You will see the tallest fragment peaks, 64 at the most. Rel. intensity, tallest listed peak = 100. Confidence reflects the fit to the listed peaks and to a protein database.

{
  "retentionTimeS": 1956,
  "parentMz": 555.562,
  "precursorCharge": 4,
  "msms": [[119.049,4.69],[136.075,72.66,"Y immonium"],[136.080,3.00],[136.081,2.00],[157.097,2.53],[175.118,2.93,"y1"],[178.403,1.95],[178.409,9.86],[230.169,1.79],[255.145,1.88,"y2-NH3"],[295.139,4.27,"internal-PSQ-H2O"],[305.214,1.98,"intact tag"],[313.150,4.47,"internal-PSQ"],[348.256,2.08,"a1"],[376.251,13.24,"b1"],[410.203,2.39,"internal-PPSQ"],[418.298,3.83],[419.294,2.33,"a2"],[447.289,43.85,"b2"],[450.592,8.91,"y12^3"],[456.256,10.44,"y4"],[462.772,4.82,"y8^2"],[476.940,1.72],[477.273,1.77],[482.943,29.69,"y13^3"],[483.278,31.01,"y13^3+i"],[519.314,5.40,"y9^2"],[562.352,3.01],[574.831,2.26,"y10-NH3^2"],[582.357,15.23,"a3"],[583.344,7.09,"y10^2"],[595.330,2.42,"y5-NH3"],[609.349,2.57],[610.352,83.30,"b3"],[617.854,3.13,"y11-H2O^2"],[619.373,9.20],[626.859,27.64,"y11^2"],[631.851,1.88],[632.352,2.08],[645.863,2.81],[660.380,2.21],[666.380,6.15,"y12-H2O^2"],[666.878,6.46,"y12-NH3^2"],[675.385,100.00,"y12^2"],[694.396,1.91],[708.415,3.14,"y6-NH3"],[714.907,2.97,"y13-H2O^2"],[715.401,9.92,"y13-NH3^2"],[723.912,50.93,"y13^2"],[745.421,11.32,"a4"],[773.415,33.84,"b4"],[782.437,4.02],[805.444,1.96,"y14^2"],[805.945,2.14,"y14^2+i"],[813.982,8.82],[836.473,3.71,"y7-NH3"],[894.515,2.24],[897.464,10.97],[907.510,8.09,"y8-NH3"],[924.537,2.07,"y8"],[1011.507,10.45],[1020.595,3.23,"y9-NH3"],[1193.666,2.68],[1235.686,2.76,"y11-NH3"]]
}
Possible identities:
- [TMTpro]-AAYYPPSQIAQLRPSPR (99%)
PTMs: a TMTpro tag on the N-terminus | Chemical formula: C95[13C]7H160N26[15N]2O27 | Share of listed intensity explained: 87% | Cleavages seen: 11 of 16 | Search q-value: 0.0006 | Observed mass: 2218.219 Da | Order taken from the database: A10-R13, P14-P16

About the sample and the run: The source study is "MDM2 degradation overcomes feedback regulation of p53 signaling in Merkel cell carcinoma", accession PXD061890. The biological material was derived from Homo sapiens. The proteins underwent trypsin digestion. Mass spectrometer Orbitrap Fusion Lumos, fragmentation HCD.